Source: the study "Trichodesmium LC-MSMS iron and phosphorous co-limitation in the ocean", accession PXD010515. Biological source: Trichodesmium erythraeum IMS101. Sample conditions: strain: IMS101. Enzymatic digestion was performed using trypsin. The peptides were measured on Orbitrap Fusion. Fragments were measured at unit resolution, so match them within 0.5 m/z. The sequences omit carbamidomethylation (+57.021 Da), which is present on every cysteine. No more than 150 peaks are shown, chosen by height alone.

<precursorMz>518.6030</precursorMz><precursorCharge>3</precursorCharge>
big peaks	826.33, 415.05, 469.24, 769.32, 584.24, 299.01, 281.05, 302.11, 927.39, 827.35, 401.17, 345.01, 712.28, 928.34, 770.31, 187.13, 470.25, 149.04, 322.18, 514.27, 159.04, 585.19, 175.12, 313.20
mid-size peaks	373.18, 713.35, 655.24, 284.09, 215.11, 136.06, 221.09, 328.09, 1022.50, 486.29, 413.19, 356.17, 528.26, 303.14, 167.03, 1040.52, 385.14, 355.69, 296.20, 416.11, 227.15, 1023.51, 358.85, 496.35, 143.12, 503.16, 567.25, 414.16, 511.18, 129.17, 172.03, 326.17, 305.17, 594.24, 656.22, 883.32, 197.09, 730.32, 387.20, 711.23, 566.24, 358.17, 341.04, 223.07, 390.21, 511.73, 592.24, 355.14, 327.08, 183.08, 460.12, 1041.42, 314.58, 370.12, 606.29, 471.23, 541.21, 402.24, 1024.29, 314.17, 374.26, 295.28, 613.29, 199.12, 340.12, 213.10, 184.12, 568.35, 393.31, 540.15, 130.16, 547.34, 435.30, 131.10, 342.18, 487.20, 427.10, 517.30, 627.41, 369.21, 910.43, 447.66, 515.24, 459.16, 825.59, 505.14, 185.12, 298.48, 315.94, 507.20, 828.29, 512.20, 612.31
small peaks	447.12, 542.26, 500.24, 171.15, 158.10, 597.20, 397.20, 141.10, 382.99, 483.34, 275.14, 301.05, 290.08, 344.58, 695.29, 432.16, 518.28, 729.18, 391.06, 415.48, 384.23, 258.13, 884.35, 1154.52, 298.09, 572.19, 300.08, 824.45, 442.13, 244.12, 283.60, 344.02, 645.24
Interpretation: VSDVILTGGGADFFR 0.99
Modified residues: none; Monoisotopic mass: 1552.7886 Da; Precursor error: -0.9 ppm; Intensity explained: 48%; From protein: Uncharacterized protein (Tery_4593, Q10W05); Species: Trichodesmium erythraeum; Stretches of unproven order: V1-S2
Assignments: 175.12: y(1), 322.18: y(2), 469.24: y(3), 584.24: y(4), 655.24: y(5), 328.09: y(5)^2, 712.28: y(6), 769.32: y(7), 385.14: y(7)^2, 826.33: y(8), 927.39: y(9), 1040.52: y(10), 187.13: b(2), 302.11: b(3), 401.17: b(4), 514.27: b(5), 566.24: y(4)-H2O, 567.25: y(4)-NH3, 1022.50: y(10)-H2O, 284.09: b(3)-H2O, 355.69: b(7)-H2O^2, 159.04: a(2), 373.18: a(4), 402.24: b(4)+i, 470.25: y(3)+i, 515.24: b(5)+i, 585.19: y(4)+i, 656.22: y(5)+i, 713.35: y(6)+i, 770.31: y(7)+i, 827.35: y(8)+i, 928.34: y(9)+i, 1023.51: y(10)-H2O+i, 1041.42: y(10)+i